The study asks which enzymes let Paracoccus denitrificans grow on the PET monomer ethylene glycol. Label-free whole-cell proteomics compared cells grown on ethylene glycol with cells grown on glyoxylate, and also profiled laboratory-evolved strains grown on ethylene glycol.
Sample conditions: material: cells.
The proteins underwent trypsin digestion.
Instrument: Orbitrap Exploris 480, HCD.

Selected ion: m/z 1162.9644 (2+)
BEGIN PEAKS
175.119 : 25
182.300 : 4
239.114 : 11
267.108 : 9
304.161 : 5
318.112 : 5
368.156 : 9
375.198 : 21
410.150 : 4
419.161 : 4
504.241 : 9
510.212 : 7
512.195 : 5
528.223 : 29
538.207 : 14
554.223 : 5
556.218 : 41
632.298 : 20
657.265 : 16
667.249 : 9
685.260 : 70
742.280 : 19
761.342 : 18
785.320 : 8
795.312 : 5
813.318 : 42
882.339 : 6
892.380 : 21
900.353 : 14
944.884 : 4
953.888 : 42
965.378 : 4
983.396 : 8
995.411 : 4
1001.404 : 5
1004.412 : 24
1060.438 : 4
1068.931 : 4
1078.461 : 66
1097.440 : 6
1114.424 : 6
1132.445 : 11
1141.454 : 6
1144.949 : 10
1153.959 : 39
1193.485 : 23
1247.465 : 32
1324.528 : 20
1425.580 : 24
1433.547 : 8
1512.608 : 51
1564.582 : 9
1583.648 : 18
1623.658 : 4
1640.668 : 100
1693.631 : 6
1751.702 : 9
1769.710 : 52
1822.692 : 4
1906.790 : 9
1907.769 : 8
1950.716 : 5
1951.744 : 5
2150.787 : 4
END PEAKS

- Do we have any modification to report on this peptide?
  No.

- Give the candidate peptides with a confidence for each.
  MGETHEGASTMDWMEQEAER (99%)

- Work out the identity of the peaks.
  y1	175.119
int. TH	239.114
int. HE	267.108
y2	304.161
b3	318.112
int. ETH	368.156
y3	375.198
b4	419.161
y4	504.241
a5	528.223
b5-18	538.207
b5	556.218
y5	632.298
a6	657.265
b6-18	667.249
b6	685.260
b7	742.280
y6	761.342
a8	785.320
b8-18	795.312
b8	813.318
b9-18	882.339
y7	892.380
b9	900.353
y16-18^2+	944.884
y16^2+	953.888
b10-18	983.396
y17-18^2+	995.411
b10	1001.404
y17^2+	1004.412
y18^2+	1068.931
y8	1078.461
y19^2+	1097.440
b11-18	1114.424
b11	1132.445
precursor-18^2+	1153.959
y9	1193.485
b12	1247.465
y10	1324.528
y11	1425.580
b13	1433.547
y12	1512.608
b14	1564.582
y13	1583.648
y14	1640.668
b15	1693.631
y15-18	1751.702
y15	1769.710
b17	1950.716